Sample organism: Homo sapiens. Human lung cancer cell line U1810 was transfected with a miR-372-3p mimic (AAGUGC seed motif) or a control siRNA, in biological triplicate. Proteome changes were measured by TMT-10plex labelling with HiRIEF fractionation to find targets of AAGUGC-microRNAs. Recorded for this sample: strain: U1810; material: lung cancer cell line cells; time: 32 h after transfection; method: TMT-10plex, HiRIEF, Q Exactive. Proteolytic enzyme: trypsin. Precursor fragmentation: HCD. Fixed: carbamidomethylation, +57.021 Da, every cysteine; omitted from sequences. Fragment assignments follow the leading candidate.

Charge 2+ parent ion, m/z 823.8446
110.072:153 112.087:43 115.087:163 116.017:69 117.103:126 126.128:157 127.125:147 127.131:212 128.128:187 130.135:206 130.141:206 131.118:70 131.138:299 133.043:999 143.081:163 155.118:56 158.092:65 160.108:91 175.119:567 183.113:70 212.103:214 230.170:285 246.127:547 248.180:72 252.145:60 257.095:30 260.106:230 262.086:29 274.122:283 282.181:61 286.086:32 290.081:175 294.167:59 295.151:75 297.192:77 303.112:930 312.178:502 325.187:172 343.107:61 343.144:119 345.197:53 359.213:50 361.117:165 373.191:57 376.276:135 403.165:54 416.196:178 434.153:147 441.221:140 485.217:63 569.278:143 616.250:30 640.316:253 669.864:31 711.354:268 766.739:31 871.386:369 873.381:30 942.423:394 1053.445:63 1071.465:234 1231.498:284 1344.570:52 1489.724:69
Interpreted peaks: imm C(cam) (133.043), b2 (303.112), y1 (175.119), internal CL-CO (246.127), y2 (312.178), y8 (942.423), y7 (871.386), y10 (1231.498), internal CL (274.122), y6 (711.354), y5 (640.316), y9 (1071.465), b3 (416.196), internal CE (290.081), internal CEA (361.117), b1 (143.081), a1 (115.087), imm H (110.072), internal CLC (434.153), y4 (569.278), y3 (441.221), y2-NH3 (295.151), y1-NH3 (158.092), y9-H2O (1053.445), internal CEA-H2O (343.107), y2-H2O (294.167), internal LCE (403.165), y11 (1344.570), imm R-NH3 (112.087), y10^2 (616.250), internal CE-CO (262.086)
Top candidate: (+43.01)-VCLCEACAAQEHR
Certainty: 99%
Alternative assignments: nothing close
Modified residues: carbamylation on the N-terminus
Formula: C63H103N23O23S3
Share of listed intensity explained: 67%
Bonds covered: 12 of 12
Species: Homo sapiens
Observed mass: 1645.675 Da
Residues whose order the peaks leave open: none